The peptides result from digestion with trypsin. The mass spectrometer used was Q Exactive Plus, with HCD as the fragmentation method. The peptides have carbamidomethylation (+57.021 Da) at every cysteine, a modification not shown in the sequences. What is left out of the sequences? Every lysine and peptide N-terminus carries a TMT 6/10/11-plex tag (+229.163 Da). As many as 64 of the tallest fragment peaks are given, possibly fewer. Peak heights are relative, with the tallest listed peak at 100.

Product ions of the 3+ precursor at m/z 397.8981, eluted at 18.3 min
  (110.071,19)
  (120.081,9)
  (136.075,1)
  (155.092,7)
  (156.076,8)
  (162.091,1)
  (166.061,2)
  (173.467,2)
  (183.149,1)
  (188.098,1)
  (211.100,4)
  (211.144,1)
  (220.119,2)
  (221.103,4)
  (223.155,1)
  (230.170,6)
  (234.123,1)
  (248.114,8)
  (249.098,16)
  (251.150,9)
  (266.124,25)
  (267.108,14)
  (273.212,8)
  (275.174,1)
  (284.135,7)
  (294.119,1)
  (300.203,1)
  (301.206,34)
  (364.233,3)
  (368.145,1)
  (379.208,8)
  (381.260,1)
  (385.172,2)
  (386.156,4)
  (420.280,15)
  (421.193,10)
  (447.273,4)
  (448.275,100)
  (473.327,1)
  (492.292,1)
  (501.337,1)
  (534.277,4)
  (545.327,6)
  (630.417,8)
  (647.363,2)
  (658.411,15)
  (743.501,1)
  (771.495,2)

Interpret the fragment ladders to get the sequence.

Precursor neutral mass is 1190.672 Da (m/z 397.8981, charge state 3+).

y ladder from the C-terminus, baseline water + proton = 19.018:
y1 156.076: +137.058 = H
y2 284.135: +128.059 = Q
y3 421.193: +137.058 = H
y4 534.277: +113.084 = L/I
y5 647.363: +113.086 = L/I
Last y ion to MH+: 544.32 = an unread stretch

b series (read from the N-terminus; start 1.007, a proton):
b1 301.206: +300.199 = A with the terminal +229.16
b2 448.275: +147.069 = F
b3 545.327: +97.052 = P
b4 658.411: +113.084 = L/I
b5 771.495: +113.084 = L/I
Difference between MH+ less water and the last b ion: 402.17 = an unread stretch

The match is the peptide AFPLIHQH. Its calculated mass is 1190.676 Da. These steps cannot tell L from I.

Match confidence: confident
Assigned peaks:
110.07 → imm H
120.08 → imm F
156.08 → y1
183.15 → int. PL-CO
211.10 → y3²⁺
211.14 → int. PL
223.16 → int. IH-CO
230.17 → tag ion
251.15 → int. IH
266.12 → y2-H2O
267.11 → y2-NH3
273.21 → a1
284.14 → y2
301.21 → b1
364.23 → int. LIH
379.21 → int. IHQ
420.28 → a2
421.19 → y3
448.28 → b2
492.29 → int. LIHQ
534.28 → y4
545.33 → b3
630.42 → a4
647.36 → y5
658.41 → b4
743.50 → a5
771.50 → b5